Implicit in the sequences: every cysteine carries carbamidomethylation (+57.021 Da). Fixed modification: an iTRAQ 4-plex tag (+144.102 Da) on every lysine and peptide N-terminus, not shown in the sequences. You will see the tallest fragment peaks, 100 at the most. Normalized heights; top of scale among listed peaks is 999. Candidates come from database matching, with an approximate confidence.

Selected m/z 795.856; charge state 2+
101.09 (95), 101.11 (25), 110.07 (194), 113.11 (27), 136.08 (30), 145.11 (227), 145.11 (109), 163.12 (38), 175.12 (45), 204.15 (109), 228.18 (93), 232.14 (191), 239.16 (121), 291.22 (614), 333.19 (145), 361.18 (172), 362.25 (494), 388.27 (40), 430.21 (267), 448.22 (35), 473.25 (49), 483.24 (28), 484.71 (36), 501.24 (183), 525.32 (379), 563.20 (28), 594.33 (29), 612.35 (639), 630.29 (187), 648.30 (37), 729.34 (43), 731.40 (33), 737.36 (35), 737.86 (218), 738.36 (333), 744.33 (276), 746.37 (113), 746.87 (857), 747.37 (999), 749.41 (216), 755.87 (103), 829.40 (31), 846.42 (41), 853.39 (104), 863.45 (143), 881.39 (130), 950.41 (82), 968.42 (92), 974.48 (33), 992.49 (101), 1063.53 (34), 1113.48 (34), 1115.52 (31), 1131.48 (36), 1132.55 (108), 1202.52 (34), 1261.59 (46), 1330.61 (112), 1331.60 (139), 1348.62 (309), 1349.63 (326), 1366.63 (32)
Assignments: 291.22 = y(1) +K | 362.25 = y(2) +A | 525.32 = y(3) +Y | 612.35 = y(4) +S | 749.41 = y(5) +H | 863.45 = y(6) +N | 992.49 = y(7) +E | 1063.53 = y(8) +A | 232.14 = b(1) +S | 361.18 = b(2) +E | 594.33 = y(4)-H2O | 731.40 = y(5)-H2O | 846.42 = y(6)-NH3 | 974.48 = y(7)-H2O | 1132.55 = y(9)-H3PO4 | 1261.59 = y(10)-H3PO4 | 430.21 = b(3)-H3PO4 | 501.24 = b(4)-H3PO4 | 630.29 = b(5)-H3PO4 | 744.33 = b(6)-H3PO4 | 881.39 = b(7)-H3PO4 | 968.42 = b(8)-H3PO4 | 484.71 = b(8)-H3PO4²⁺ | 1131.48 = b(9)-H3PO4 | 1202.52 = b(10)-H3PO4 | 204.15 = a(1) | 333.19 = a(2) | 746.87 = parent-H3PO4²⁺ | 110.07 = Imm-H | 136.08 = Imm-Y | 145.11 = whole tag | 747.37 = parent-H3PO4²⁺ iso1
Best match: SES(ph)AENHSYAK
Confidence: confident, 99%
PTMs: phosphorylation on S3
Chemical formula: C58[13C]6H100N17[15N]2O26P
Theoretical neutral mass: 1589.6967 Da
Backbone bonds with an ion: 10 of 10
Source protein: Erbin (Erbin, Q80TH2)
Residues whose order the peaks leave open: none

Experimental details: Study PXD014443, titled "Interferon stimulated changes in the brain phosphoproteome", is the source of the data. organism=Mus musculus. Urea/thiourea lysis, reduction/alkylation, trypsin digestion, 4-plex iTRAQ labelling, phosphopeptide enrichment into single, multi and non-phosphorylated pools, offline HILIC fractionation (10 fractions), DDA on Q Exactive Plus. Digestion of the proteins employed trypsin.